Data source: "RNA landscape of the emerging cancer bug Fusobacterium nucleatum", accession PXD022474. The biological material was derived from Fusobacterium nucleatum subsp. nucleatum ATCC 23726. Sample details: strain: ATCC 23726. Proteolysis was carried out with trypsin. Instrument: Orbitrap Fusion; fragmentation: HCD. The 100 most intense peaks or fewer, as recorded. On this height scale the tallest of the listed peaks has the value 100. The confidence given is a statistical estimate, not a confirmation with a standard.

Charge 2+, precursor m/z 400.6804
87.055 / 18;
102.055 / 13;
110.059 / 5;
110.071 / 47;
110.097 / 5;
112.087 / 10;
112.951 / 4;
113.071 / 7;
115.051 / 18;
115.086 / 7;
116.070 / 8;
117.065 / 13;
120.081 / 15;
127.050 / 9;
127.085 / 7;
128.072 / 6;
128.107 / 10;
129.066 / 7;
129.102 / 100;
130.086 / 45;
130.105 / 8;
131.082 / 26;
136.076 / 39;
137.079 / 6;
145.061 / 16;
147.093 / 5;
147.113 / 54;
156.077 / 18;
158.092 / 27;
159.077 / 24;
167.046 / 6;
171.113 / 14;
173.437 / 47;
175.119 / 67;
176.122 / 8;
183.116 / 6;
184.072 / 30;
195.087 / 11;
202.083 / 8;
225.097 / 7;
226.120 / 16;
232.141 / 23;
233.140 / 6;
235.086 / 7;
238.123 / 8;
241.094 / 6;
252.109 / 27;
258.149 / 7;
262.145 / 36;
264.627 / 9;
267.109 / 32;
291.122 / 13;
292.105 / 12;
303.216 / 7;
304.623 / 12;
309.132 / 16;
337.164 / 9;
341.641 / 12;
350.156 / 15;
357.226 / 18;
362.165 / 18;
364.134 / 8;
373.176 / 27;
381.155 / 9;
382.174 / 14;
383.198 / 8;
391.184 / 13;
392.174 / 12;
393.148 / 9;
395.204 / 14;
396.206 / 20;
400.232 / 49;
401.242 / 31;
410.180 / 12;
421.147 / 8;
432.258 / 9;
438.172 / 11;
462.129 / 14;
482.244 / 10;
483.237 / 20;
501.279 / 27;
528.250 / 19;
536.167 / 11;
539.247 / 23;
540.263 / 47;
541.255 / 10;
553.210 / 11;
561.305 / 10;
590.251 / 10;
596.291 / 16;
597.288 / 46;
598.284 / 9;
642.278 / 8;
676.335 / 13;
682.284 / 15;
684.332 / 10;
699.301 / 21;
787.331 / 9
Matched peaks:
m/z 147.113: y1+ +K
m/z 262.145: y2+ +D
m/z 391.184: y3+ +E
m/z 528.250: y4+ +H
m/z 264.627: y4++
m/z 642.278: y5+ +N
m/z 699.301: y6+ +G
m/z 350.156: y6++
m/z 159.077: b2+ +TG
m/z 410.180: b4+ +NH
m/z 129.102: y1-H2O+
m/z 130.086: y1-NH3+
m/z 373.176: y3-H2O+
m/z 682.284: y6-NH3+
m/z 341.641: y6-NH3++
m/z 393.148: b4-NH3+
m/z 131.082: a2+
m/z 392.174: precursor-NH3++
m/z 309.132: internal GNH
m/z 381.155: internal NHE
m/z 438.172: internal GNHE
m/z 87.055: imm(N)
m/z 102.055: imm(E)
m/z 110.071: imm(H)
m/z 130.105: y1-H2O+ isotope
Proposed peptides:
  TGNHEDK (confidence 0.95)
Chemical formula: C31H49N11O14
Precursor mass error: +0.3 ppm
Matched intensity: 34%
Backbone bonds with an ion: 6 of 6
Organism: Fusobacterium nucleatum
Precursor neutral mass: 799.346 Da